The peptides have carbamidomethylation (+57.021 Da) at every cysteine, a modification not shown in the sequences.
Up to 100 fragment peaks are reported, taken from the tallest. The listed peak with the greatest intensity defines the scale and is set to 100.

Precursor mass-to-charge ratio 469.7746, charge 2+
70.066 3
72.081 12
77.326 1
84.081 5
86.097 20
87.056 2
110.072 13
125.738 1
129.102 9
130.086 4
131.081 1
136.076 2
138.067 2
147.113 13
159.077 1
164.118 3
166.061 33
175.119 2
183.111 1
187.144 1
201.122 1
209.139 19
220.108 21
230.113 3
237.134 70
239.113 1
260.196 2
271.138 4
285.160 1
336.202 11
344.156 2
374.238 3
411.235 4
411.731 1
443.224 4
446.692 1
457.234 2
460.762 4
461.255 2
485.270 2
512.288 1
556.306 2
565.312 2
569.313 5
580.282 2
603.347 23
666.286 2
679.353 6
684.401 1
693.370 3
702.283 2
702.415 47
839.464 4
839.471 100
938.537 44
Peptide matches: {"VHVTQNIK": "99%"}
Modified residues: none; Molecular formula: C41H71N13O12; Calculated mass: 937.5345 Da; Mass error: +0.1 ppm; Matched intensity: 80%; Backbone bonds with an ion: 6 of 7; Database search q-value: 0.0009; Observed mass: 937.535 Da
Identified fragments: 72.081: imm V | 84.081: imm K-NH3 | 86.097: imm L/I | 87.056: imm N | 110.072: imm H | 129.102: y1-H2O | 130.086: y1-NH3 | 147.113: y1 | 183.111: int VT-H2O | 201.122: int VT | 209.139: a2 | 230.113: int TQ | 237.134: b2 | 260.196: y2 | 336.202: b3 | 344.156: int TQN | 374.238: y3 | 411.235: y7-H2O^2 | 411.731: y7-NH3^2 | 443.224: int VTQN | 461.255: precursor-NH3^2 | 485.270: y4-NH3 | 565.312: b5 | 603.347: y5 | 679.353: b6 | 684.401: y6-H2O | 702.415: y6 | 839.471: y7 | 938.537: precursor

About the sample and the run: Sample: Arabidopsis thaliana. Recorded for this sample: strain: Col-0; material: root; treatment: biotin 150 µM, 1 h; extract: streptavidin pull-down of biotinylated proteins. Digest: trypsin. MS/MS acquired on Q Exactive HF. Charge deconvolution was applied to those fragments whose charge was readable.